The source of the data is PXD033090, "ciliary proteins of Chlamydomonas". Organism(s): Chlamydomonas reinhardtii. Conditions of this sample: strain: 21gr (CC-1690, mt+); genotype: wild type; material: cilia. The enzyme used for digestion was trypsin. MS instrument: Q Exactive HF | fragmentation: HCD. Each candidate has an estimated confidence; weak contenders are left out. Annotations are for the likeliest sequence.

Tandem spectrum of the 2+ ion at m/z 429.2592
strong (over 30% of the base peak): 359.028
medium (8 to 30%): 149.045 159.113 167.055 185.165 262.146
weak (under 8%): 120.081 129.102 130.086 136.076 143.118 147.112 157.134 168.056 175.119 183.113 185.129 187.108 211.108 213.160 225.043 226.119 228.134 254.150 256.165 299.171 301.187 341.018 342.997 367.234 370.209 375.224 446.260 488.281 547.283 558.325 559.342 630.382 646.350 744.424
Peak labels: y1 (147.112), y3 (375.224), y4 (446.260), y5 (559.342), y6 (630.382), y7 (744.424), b2 (228.134), b3 (299.171), y1-H2O (129.102), y1-NH3 (130.086), b2-NH3 (211.108)
Assignment: INALAIDK [99%]
Formula: C38H68N10O12
Error: +2.4 ppm
Backbone bonds with an ion: 6 of 7
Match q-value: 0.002